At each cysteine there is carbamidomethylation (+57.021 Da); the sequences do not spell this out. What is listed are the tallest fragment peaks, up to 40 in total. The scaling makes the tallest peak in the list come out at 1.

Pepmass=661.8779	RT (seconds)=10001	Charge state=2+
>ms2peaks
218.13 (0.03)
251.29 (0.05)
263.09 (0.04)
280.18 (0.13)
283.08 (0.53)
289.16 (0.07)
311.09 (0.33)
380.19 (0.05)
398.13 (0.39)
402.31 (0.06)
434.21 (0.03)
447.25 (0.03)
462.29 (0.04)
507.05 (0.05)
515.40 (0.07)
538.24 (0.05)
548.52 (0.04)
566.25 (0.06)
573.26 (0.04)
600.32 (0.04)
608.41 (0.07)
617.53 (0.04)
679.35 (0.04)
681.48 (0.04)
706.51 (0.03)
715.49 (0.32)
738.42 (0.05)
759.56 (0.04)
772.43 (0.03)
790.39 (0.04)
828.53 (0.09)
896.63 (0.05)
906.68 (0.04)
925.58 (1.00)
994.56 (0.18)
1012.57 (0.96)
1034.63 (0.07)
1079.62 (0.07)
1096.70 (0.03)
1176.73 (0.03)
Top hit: FYSPIAELIAAK
Confidence: 0.99
Alternative assignments: -
Elemental formula: C64H99N13O17
Calculated mass: 1321.7282 Da
Share of listed intensity explained: 82%
Bonds covered: 10 of 11
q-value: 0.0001
Measured neutral mass: 1321.741 Da
Ions assigned: y2+ (218.13); a2+ (283.08); y3+ (289.16); b2+ (311.09); b3-H2O+ (380.19); b3+ (398.13); y4+ (402.31); y10++ (507.05); y5+ (515.40); b5+ (608.41); b6+ (679.35); y7+ (715.49); b7-H2O+ (790.39); y8+ (828.53); y9+ (925.58); y10-H2O+ (994.56); y10+ (1012.57); b9+ (1034.63); b11+ (1176.73)

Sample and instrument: The sample was prepared from Leishmania donovani. Sample conditions: strain: HU3; material: promastigote cells; time: mid-logarithmic growth phase; medium: RPMI with 10% fetal bovine serum and hemin. For digestion, trypsin was used. The spectra were recorded on LTQ Orbitrap Velos. Fragment tolerance: 0.5 m/z.